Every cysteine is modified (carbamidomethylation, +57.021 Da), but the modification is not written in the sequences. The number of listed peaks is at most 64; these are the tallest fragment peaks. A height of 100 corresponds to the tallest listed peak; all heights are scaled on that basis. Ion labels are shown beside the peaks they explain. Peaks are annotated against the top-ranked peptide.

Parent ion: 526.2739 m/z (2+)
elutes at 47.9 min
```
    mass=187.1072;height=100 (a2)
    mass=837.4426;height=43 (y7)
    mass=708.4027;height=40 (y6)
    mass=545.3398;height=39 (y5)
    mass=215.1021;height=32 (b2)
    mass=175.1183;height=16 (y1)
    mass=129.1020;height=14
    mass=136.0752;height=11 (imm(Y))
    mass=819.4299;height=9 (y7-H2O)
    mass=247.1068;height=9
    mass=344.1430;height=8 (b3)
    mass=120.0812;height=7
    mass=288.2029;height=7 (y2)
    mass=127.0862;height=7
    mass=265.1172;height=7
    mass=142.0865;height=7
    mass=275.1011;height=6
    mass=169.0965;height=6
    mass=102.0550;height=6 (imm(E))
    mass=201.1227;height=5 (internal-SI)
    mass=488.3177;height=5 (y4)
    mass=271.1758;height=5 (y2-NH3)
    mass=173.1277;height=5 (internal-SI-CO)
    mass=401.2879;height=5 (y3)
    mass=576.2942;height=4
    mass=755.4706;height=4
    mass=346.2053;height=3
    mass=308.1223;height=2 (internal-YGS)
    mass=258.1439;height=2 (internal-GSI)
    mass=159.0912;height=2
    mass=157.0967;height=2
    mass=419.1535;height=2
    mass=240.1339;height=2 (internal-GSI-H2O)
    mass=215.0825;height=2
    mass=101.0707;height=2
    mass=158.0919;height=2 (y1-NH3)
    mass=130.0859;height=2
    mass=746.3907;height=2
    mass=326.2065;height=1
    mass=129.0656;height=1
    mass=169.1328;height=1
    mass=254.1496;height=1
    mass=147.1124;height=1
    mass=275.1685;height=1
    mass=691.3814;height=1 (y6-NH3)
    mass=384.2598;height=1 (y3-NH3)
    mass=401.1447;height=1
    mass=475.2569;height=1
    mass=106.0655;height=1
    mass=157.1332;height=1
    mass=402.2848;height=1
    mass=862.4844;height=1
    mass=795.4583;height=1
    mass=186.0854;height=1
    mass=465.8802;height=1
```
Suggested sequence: DVEYGSILR
Match confidence: near certain, 99%
Molecular formula: C46H74N12O16
Precursor error: -1.3 ppm
Intensity explained: 77%
Cleavages seen: 7 of 8
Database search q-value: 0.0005
Stretches of unproven order: D1-V2

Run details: The protease here was trypsin. The peptides were measured on Q Exactive.